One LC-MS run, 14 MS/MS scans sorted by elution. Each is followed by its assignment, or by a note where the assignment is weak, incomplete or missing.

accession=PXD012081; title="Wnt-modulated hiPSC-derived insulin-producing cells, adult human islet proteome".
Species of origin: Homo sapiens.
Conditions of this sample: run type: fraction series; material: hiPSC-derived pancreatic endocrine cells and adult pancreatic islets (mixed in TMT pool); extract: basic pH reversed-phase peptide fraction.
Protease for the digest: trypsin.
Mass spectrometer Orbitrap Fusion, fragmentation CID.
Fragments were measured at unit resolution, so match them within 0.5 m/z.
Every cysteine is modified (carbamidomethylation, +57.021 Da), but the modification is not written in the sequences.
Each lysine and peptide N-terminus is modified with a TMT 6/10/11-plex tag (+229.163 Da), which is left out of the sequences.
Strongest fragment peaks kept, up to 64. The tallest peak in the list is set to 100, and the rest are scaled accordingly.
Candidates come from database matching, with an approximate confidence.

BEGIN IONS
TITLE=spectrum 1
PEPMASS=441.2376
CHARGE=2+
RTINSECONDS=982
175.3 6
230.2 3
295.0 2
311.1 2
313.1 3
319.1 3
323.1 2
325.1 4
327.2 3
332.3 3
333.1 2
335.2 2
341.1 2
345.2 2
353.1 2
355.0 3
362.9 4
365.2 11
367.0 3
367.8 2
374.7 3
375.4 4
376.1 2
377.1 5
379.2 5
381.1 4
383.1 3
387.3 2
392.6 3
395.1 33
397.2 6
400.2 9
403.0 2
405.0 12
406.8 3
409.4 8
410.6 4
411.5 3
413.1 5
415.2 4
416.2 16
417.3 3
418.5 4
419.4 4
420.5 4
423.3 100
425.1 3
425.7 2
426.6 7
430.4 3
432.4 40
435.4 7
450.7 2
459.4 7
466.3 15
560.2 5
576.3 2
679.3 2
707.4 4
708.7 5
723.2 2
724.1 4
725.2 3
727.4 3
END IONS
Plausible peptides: unassigned

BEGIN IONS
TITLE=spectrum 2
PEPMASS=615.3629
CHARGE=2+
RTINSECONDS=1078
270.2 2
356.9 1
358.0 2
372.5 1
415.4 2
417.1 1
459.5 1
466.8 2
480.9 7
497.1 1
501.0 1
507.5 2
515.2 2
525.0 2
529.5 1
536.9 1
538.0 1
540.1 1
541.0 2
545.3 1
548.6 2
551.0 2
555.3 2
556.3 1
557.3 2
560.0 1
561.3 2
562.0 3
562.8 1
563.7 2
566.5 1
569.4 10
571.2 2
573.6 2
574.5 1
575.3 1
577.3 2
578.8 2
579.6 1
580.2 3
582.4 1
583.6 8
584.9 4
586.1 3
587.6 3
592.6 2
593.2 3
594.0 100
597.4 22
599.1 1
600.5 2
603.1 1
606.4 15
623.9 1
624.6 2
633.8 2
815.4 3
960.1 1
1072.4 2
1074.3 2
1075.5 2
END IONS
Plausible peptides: none found

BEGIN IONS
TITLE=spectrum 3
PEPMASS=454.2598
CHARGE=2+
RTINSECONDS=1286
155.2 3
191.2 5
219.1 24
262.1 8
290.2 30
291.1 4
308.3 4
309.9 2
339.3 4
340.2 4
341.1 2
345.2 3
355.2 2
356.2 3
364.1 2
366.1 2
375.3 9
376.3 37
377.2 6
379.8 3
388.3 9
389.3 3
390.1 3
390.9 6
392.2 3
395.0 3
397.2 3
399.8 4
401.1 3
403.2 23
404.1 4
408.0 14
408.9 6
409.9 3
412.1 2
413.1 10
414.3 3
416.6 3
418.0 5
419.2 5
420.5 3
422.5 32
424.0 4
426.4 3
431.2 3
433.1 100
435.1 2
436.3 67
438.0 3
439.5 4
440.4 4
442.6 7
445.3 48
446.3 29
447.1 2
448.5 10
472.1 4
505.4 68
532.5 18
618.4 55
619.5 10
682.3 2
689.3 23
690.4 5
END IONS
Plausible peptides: no reliable match

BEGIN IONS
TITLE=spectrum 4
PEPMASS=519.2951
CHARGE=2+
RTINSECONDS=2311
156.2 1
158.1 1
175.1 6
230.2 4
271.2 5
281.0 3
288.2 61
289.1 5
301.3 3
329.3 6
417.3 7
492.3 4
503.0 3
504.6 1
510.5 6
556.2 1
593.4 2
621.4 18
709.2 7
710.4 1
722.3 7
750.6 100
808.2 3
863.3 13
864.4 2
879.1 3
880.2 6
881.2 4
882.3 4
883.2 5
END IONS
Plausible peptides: unknown

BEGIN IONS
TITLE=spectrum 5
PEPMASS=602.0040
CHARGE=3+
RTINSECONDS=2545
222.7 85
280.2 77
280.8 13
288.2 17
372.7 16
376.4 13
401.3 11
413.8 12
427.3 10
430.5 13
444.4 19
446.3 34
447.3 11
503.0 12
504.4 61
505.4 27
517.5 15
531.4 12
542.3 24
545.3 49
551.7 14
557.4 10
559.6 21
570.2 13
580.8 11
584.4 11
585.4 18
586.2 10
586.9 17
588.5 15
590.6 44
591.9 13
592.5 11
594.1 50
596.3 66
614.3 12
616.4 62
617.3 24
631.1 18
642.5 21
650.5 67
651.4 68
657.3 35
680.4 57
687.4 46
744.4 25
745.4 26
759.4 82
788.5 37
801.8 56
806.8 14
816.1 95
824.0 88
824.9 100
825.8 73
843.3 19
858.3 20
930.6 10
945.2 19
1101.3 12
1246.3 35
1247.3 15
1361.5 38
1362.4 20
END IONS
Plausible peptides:
1) ETDERQAQLQK, probable, 85%
2) none of these, unlikely, 15%
Residues whose order the peaks leave open: E1-A7
Interpreted peaks: 376.4 -> y1, 504.4 -> y2, 745.4 -> y4, 594.1 -> b8²⁺, 557.4 -> b3-H2O, 585.4 -> b8-H2O²⁺, 596.3 -> p-H2O³⁺, 505.4 -> y2 13C

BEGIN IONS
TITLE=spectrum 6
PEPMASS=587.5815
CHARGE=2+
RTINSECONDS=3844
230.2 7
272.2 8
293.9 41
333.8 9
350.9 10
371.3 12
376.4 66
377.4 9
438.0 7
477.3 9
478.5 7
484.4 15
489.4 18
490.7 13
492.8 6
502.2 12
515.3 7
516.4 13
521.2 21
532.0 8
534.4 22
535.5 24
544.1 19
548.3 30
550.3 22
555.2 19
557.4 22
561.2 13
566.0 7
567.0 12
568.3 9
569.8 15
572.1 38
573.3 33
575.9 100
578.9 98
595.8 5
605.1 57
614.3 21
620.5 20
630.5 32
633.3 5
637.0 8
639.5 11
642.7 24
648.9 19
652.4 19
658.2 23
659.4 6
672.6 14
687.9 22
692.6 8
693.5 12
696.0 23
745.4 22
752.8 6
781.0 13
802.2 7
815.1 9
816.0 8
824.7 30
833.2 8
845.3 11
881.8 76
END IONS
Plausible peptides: no reliable match

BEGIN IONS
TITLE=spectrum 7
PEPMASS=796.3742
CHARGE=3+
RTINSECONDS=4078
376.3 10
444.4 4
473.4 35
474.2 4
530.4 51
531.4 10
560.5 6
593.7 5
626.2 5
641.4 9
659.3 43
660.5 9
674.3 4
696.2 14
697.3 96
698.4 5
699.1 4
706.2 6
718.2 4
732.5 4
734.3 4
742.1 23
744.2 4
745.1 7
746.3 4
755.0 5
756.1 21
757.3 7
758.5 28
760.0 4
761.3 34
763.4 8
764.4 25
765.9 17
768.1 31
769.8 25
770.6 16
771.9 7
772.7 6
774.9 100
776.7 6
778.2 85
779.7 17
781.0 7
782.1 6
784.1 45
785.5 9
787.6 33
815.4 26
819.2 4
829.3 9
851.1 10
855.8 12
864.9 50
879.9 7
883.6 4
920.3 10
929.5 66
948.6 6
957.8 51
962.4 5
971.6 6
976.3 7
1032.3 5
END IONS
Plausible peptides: unidentified

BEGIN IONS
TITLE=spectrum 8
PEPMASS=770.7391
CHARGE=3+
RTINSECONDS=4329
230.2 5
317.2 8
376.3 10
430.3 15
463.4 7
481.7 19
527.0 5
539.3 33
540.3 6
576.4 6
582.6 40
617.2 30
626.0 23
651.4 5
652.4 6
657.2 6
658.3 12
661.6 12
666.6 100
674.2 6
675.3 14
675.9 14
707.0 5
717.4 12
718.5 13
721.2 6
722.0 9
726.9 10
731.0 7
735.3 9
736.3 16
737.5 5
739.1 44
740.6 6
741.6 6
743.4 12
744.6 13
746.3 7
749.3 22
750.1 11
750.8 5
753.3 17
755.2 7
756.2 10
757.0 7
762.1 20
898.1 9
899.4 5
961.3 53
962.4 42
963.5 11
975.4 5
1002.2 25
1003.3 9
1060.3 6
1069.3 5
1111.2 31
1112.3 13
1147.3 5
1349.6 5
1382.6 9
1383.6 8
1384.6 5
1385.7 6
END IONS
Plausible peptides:
1) YFETQHQSVPQCLSK, likely, 70%
2) none of these, unlikely, 30%
Interpreted peaks: 376.3 -> y1, 463.4 -> y2, 576.4 -> y3, 736.3 -> y4, 961.3 -> y6, 707.0 -> y10²⁺, 582.6 -> b7²⁺, 626.0 -> b8²⁺, 1349.6 -> b9, 675.3 -> b9²⁺, 718.5 -> y4-H2O, 762.1 -> y11-H2O²⁺, 651.4 -> b3-H2O, 666.6 -> b9-H2O²⁺, 737.5 -> y4 13C, 962.4 -> y6 13C

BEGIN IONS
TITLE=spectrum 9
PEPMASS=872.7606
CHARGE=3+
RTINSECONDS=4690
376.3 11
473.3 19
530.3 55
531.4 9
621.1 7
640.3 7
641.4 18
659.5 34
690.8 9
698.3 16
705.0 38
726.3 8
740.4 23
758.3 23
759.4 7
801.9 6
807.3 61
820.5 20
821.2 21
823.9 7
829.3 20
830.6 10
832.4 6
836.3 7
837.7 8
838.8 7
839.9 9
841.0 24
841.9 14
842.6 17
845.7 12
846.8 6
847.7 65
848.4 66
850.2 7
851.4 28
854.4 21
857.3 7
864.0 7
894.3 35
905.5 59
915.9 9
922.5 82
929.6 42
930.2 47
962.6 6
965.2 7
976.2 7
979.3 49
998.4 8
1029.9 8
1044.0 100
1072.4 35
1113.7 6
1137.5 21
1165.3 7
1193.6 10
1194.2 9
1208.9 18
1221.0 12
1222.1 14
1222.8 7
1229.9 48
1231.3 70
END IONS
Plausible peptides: no confident match

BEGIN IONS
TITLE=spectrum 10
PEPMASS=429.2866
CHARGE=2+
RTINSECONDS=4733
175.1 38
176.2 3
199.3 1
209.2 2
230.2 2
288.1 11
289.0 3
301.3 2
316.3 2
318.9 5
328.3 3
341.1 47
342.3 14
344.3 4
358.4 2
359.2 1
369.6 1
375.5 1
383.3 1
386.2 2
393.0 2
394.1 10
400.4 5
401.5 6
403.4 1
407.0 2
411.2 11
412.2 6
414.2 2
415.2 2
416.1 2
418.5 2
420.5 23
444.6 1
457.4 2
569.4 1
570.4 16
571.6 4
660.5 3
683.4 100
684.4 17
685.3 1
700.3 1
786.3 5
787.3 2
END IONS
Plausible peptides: no confident match

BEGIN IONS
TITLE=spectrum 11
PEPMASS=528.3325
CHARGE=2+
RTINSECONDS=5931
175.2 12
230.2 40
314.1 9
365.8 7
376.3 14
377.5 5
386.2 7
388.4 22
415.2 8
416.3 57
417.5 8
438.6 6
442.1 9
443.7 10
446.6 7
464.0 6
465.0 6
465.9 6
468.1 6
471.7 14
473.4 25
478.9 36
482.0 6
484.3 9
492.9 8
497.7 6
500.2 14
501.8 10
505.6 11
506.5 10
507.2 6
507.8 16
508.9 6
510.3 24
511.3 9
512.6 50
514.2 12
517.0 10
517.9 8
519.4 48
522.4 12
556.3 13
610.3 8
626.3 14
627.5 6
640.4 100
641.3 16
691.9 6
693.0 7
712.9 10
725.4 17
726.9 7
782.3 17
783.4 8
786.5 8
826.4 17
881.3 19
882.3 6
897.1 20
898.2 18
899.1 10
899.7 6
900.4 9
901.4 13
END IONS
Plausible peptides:
1) WPIVGVR, possible, 50%
2) none of these, possible, 50%
Interpreted peaks: 175.2 -> y1, 640.4 -> y6, 416.3 -> b1, 626.3 -> b3, 725.4 -> b4, 782.3 -> b5, 314.1 -> y3-NH3, 519.4 -> p-H2O²⁺, 627.5 -> b3 13C, 641.3 -> y6 13C, 783.4 -> b5 13C

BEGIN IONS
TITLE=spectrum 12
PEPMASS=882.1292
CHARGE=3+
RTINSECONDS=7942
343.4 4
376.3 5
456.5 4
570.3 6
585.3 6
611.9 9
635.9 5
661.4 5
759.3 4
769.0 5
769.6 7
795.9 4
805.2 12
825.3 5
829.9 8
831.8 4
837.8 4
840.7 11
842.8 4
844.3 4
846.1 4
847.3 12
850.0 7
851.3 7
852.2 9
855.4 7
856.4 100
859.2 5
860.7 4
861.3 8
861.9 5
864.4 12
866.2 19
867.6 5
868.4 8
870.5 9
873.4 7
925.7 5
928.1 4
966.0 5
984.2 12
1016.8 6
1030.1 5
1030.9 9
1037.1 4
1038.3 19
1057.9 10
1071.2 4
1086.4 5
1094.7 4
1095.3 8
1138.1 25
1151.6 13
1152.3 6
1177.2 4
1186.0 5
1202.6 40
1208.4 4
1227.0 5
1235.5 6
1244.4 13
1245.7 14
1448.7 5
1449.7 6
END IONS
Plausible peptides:
1) LINPENMGFEQSGQREPLTVR, probable, 95%
Residues whose order the peaks leave open: P4-F9, Q11-Q14, P17-R21
Interpreted peaks: 585.3 -> y5, 870.5 -> y7, 635.9 -> y11²⁺, 1038.3 -> y18²⁺, 1095.3 -> y19²⁺, 1151.6 -> y20²⁺, 343.4 -> b1, 456.5 -> b2, 570.3 -> b3, 1245.7 -> b9, 966.0 -> b15²⁺, 1030.9 -> b16²⁺

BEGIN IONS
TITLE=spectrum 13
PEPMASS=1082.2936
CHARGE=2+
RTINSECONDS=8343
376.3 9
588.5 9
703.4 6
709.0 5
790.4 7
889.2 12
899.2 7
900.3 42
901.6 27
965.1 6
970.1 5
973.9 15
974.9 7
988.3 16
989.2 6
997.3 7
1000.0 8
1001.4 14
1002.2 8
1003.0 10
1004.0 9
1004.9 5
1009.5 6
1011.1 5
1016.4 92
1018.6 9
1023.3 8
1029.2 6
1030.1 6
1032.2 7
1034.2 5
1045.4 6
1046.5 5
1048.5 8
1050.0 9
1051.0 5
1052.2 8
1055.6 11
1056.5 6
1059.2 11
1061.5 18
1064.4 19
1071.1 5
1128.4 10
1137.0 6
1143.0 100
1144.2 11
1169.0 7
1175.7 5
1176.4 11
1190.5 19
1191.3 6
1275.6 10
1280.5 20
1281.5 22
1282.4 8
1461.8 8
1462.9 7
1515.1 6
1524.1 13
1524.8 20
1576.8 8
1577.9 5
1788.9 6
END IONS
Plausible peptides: unassigned

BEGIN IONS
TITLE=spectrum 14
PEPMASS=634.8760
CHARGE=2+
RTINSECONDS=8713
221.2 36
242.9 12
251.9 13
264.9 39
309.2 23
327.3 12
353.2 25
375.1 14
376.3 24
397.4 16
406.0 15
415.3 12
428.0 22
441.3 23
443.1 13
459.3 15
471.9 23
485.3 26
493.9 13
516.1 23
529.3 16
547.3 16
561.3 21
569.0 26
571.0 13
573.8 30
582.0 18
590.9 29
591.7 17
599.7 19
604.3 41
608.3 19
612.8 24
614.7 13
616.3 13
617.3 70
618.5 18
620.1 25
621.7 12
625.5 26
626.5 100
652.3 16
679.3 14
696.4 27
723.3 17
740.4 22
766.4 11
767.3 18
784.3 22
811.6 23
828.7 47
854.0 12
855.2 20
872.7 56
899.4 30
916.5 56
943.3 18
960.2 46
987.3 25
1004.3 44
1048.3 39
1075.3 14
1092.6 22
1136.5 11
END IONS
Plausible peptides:
1) GQMAYIK, unlikely, 25%
2) none of these, likely, 75%
Interpreted peaks: 376.3 -> y1, 652.3 -> y3, 723.3 -> y4, 428.0 -> y5²⁺, 415.3 -> b2, 617.3 -> b4, 397.4 -> b2-H2O, 529.3 -> b3-NH3